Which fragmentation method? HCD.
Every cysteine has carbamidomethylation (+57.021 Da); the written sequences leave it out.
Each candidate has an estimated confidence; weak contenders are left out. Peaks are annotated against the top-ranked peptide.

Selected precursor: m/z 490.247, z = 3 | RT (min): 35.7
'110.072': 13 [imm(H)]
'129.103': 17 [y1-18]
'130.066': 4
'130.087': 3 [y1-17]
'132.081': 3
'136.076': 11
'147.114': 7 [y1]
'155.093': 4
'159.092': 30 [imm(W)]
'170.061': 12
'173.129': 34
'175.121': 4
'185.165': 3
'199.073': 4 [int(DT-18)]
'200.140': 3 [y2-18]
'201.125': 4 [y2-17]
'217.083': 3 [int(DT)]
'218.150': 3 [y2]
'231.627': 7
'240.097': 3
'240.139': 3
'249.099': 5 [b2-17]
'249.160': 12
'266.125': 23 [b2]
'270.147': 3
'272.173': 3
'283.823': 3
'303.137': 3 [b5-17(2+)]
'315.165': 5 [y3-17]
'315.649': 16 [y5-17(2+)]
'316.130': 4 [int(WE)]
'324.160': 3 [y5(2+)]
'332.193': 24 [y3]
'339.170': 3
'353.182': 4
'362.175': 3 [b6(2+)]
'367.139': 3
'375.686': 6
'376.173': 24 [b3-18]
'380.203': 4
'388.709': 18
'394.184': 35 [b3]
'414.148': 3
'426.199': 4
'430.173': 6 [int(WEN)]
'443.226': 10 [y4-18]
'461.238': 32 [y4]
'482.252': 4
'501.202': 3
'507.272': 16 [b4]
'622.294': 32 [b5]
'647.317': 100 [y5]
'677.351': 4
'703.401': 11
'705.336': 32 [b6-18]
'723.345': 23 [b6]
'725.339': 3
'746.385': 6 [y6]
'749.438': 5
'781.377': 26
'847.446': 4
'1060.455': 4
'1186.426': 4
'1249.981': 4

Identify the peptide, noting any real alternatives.
- HQQLDTVWENAK (99%)

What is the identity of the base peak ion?
The peak at m/z 647.317 is y5: the last 5 residues (WENAK), charge 1+.

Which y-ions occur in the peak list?
y1, y2, y3, y4, y5 and y6.

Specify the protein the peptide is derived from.
Ecto-ADP-ribosyltransferase 3 (ART3, Q13508), residues 63 to 74.

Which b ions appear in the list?
b2, b3, b4, b5 and b6.